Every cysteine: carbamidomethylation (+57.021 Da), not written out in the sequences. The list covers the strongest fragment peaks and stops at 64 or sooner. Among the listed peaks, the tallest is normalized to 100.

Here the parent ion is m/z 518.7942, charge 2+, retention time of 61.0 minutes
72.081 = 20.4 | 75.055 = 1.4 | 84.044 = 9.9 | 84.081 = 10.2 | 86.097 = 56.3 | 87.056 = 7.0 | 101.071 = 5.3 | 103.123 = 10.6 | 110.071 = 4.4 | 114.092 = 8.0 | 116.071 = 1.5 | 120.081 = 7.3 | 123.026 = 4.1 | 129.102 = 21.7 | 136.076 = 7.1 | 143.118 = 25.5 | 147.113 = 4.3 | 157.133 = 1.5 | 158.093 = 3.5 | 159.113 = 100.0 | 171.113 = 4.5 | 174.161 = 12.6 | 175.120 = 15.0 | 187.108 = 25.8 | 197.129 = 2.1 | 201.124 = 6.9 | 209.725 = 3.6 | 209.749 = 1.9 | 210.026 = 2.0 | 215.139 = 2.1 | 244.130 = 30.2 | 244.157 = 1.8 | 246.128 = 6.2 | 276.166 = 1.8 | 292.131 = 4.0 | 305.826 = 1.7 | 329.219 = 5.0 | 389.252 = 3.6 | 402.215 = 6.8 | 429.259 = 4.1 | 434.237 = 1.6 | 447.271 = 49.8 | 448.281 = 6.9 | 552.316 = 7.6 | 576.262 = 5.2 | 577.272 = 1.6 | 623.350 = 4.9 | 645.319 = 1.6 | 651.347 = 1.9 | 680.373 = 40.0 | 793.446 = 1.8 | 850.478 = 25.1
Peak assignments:
ion	m/z
y1 +R	175.120
y2 +T	276.166
y3 +L	389.252
y4 +Y	552.316
y5 +A	623.350
y6 +G	680.373
y8 +GI	850.478
b2 +SV	187.108
b3 +G	244.130
y1-NH3	158.093
a2	159.113
internal GI-CO	143.118
internal GI	171.113
internal LT-H2O	197.129
internal LT	215.139
internal GAY	292.131
imm V	72.081
imm L/I	86.097
imm Y	136.076
Assignment: SVGIGAYLTR
Match probability: 99%
PTMs: none
Calculated mass: 1035.5713 Da
Error: +2.5 ppm
Intensity explained: 63%
Backbone bonds with an ion: 8 of 9
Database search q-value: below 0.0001
Source protein: Acetyl-coA carboxylase (BN1205_071180, V4YZX5)
Protein positions: 2852-2861
Protein's organism: Toxoplasma gondii
Measured neutral mass: 1035.574 Da
Order not shown by the fragments: S1-V2

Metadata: The sample was taken from Toxoplasma gondii RH. Sample details: strain: RH; material: tachyzoites (purified from human foreskin fibroblasts); treatment: biotin 160 µM; time: 18 h; medium: D10 medium on human foreskin fibroblasts; extract: streptavidin pull-down of biotinylated proteins, on-bead trypsin digest. Peptides were generated by digestion with trypsin. The peptides were measured on Q Exactive.